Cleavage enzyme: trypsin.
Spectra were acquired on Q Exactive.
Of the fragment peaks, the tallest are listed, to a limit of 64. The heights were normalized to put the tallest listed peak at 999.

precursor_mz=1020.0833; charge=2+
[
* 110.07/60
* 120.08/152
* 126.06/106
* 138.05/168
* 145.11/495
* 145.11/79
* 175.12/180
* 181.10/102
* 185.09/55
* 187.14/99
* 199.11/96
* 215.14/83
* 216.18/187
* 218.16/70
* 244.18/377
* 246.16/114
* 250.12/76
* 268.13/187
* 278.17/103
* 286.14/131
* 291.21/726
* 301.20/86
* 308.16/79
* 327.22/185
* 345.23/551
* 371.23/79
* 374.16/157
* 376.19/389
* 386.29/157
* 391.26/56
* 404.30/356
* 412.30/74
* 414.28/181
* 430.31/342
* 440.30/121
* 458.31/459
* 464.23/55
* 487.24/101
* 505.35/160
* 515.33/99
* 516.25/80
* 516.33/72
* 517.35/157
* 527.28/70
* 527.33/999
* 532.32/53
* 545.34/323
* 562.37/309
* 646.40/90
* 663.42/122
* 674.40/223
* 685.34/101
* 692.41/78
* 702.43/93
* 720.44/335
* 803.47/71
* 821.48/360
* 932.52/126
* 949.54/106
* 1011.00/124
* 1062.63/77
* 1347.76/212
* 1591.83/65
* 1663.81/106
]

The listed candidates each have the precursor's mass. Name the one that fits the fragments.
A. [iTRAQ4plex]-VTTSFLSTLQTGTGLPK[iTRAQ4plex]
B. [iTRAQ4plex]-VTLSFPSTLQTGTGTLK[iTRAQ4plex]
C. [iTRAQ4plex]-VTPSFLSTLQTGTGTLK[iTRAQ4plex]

It's B: [iTRAQ4plex]-VTLSFPSTLQTGTGTLK[iTRAQ4plex].

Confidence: near certain, 99%
Matched peaks: 120.08 is imm. F; 145.11 is whole tag; 185.09 is PS internal; 187.14 is TL-CO internal; 215.14 is TL internal; 216.18 is a1; 244.18 is b1; 268.13 is PST-H2O internal; 286.14 is PST internal; 291.21 is y1; 327.22 is b2-H2O; 345.23 is b2; 386.29 is y2-H2O; 404.30 is y2; 430.31 is a3; 440.30 is b3-H2O; 458.31 is b3; 505.35 is y3; 517.35 is a4; 527.28 is PSTLQ internal; 527.33 is b4-H2O; 545.34 is b4; 562.37 is y4; 663.42 is y5; 674.40 is b5-H2O; 692.41 is b5; 702.43 is y6-H2O; 720.44 is y6; 803.47 is y7-H2O; 821.48 is y7; 932.52 is y8-NH3; 949.54 is y8; 1062.63 is y9; 1347.76 is y12